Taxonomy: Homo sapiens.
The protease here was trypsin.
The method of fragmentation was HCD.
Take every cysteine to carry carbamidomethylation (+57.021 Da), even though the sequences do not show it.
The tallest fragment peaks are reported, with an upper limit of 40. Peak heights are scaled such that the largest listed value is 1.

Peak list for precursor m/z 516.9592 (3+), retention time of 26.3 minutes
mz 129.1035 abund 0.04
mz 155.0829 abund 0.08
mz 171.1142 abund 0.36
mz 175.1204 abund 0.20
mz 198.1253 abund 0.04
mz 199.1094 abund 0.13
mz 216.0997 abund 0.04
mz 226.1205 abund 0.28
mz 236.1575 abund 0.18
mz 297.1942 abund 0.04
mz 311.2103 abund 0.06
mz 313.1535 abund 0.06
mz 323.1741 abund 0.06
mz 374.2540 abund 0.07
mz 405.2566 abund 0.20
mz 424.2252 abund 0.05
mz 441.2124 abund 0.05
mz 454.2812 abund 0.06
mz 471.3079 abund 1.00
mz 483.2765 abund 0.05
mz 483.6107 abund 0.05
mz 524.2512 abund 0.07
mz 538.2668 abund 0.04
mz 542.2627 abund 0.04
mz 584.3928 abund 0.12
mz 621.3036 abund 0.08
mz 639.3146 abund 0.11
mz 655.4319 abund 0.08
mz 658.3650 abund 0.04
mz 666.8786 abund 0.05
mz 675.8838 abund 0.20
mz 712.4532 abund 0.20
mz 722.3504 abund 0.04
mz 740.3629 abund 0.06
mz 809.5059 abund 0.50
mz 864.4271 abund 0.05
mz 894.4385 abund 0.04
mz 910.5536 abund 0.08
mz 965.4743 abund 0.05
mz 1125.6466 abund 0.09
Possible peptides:
- TPPQSQTPGALPAKR (near certain)
Modified residues: none
Calculated mass: 1547.8420 Da
Error: +8.9 ppm
Protein match: Coagulation factor XII (F12, P00748)
Taxon: Homo sapiens
Peak identities: 155.0829: int(PG), 171.1142: a2, 175.1204: y1, 198.1253: int(PQ-CO), 199.1094: b2, 216.0997: int(QS), 226.1205: int(PQ), 236.1575: y4(2+), 297.1942: int(PAK), 313.1535: int(PQS), 323.1741: int(PPQ), 374.2540: y3, 405.2566: y8(2+), 424.2252: b4, 441.2124: int(PQSQ), 454.2812: y4-NH3, 471.3079: y4, 483.2765: y14(3+), 483.6107: y14(3+) isotope, 538.2668: int(PPQSQ), 542.2627: int(PQSQT), 584.3928: y5, 621.3036: b6-H2O, 639.3146: b6, 655.4319: y6, 666.8786: y13-H2O(2+), 675.8838: y13(2+), 712.4532: y7, 722.3504: b7-H2O, 740.3629: b7, 809.5059: y8, 894.4385: b9, 910.5536: y9, 965.4743: b10, 1125.6466: y11